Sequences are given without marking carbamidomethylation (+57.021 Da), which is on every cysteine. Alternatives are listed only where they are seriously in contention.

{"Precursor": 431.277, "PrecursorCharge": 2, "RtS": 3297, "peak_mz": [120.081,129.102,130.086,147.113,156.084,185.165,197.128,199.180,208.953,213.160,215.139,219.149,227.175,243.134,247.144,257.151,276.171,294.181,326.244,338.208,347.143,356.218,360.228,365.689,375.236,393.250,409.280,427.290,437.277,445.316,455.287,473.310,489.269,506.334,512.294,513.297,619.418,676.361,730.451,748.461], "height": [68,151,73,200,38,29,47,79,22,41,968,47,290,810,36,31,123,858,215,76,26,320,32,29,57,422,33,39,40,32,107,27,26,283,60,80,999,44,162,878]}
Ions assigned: 120.081 F immonium | 129.102 y(1)-H2O | 130.086 y(1)-NH3 | 147.113 y(1) | 185.165 int(LV-CO) | 199.180 int(LL-CO) | 213.160 int(LV) | 215.139 a(2) | 219.149 int(VF-CO) | 227.175 int(LL) | 243.134 b(2) | 247.144 int(VF) | 276.171 y(2)-H2O | 294.181 y(2) | 326.244 int(LLV) | 338.208 b(3)-H2O | 356.218 b(3) | 360.228 int(LVF) | 393.250 y(3) | 455.287 int(Q(+0.98)LLV) | 473.310 int(LLVF) | 506.334 y(4) | 619.418 y(5) | 748.461 y(6)
Candidates, best first: {"IQ(+0.98)LLVFK": "99%"}
Matched intensity: 90%
Bond coverage: 6 of 6
From protein: Eukaryotic translation initiation factor 3 subunit L (EIF3L, Q9Y262)

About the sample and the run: Material from Homo sapiens was analysed. The protease used was trypsin. Fragmentation type: HCD.